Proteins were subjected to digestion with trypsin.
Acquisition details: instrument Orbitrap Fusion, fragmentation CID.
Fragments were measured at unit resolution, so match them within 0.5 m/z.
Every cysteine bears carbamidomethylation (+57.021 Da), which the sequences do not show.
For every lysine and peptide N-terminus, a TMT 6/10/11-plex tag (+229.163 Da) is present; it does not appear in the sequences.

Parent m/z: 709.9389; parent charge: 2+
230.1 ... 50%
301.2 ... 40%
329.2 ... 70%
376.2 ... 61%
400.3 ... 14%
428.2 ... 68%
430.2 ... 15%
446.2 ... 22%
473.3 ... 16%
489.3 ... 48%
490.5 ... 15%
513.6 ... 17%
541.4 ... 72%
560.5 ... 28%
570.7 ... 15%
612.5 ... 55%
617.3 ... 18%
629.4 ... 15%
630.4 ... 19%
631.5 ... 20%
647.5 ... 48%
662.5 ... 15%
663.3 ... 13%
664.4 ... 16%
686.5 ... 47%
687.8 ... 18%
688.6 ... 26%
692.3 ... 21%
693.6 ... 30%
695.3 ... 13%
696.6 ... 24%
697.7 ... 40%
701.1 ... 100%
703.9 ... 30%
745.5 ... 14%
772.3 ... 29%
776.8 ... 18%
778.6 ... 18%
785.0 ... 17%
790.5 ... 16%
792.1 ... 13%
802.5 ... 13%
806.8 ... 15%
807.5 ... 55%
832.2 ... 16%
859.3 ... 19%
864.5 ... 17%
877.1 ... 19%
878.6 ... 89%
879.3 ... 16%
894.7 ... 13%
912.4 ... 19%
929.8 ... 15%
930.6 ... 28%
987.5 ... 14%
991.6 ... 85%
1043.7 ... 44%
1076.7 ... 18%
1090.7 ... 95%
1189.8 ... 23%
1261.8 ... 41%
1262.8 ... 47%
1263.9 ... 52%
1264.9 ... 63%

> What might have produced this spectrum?
VVLACSALK (90%)

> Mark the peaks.
301.2 a1, 329.2 b1, 376.2 y1, 400.3 a2, 428.2 b2, 489.3 y2, 490.5 y2 13C, 513.6 a3, 541.4 b3, 560.5 y3, 612.5 b4, 629.4 y4-H2O, 630.4 y4-NH3, 647.5 y4, 701.1 parent-H2O 2+, 772.3 b5, 790.5 y5-NH3, 807.5 y5, 859.3 b6, 878.6 y6, 912.4 b7-H2O, 930.6 b7, 991.6 y7, 1043.7 b8, 1090.7 y8

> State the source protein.
Probable gluconokinase (IDNK, Q5T6J7), residues 79 to 87.

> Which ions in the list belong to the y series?
y1, y2, y3, y4, y5, y6, y7 and y8.

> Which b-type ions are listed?
b1, b2, b3, b4, b5, b6, b7 and b8.

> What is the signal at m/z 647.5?
The peak at m/z 647.5 comes from y4, that is, the last 4 residues (SALK), charge 1+.